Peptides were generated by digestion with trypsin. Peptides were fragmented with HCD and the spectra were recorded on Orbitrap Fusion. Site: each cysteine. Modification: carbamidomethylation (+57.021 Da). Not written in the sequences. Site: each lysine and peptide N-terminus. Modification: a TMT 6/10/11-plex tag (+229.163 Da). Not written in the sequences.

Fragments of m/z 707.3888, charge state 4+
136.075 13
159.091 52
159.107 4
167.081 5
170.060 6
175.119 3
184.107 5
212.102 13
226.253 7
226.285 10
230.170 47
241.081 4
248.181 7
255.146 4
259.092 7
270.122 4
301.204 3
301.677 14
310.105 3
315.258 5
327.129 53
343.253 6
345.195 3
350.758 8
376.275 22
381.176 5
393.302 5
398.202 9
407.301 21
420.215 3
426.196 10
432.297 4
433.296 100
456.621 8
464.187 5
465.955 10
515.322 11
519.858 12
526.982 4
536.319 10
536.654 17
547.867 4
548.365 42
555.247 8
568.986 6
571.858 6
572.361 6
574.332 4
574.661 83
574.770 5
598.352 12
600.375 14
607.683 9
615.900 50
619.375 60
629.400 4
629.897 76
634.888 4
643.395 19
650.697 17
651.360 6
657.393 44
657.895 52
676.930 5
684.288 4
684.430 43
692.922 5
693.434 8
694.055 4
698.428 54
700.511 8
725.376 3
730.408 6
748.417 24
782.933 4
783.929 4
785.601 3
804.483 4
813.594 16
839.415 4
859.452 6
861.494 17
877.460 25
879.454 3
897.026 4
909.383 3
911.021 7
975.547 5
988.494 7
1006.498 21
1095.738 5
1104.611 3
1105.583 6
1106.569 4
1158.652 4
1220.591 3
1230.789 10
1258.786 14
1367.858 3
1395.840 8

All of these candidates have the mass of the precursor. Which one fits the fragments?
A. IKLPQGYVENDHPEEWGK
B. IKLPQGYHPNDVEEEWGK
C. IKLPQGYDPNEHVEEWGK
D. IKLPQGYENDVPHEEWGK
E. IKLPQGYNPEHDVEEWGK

Answer B: IKLPQGYHPNDVEEEWGK.

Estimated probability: 99%
Peak annotations: 136.08 -> Y immonium | 159.09 -> W immonium | 184.11 -> internal PN-CO | 212.10 -> internal PN | 230.17 -> cleaved tag | 241.08 -> internal EE-H2O | 259.09 -> internal EE | 301.68 -> y3-NH3^2 | 315.26 -> a1 | 327.13 -> internal PND | 343.25 -> b1 | 350.76 -> b2^2 | 376.28 -> y1 | 407.30 -> b3^2 | 426.20 -> internal PNDV | 433.30 -> y2 | 464.19 -> internal HPND | 465.96 -> b8^3 | 519.86 -> b5^2 | 536.32 -> b10^3 | 536.65 -> b10^3 13C | 548.37 -> b6^2 | 574.66 -> b11^3 | 607.68 -> b12^3 | 619.38 -> y3 | 629.90 -> b7^2 | 650.70 -> b13^3 | 698.43 -> b8^2 | 700.51 -> b2 | 730.41 -> y4-H2O | 748.42 -> y4 | 785.60 -> a3 | 813.59 -> b3 | 859.45 -> y5-H2O | 861.49 -> b11^2 | 877.46 -> y5 | 911.02 -> b12^2 | 975.55 -> b13^2 | 988.49 -> y6-H2O | 1006.50 -> y6 | 1220.59 -> y8 | 1230.79 -> a7 | 1258.79 -> b7 | 1367.86 -> a8 | 1395.84 -> b8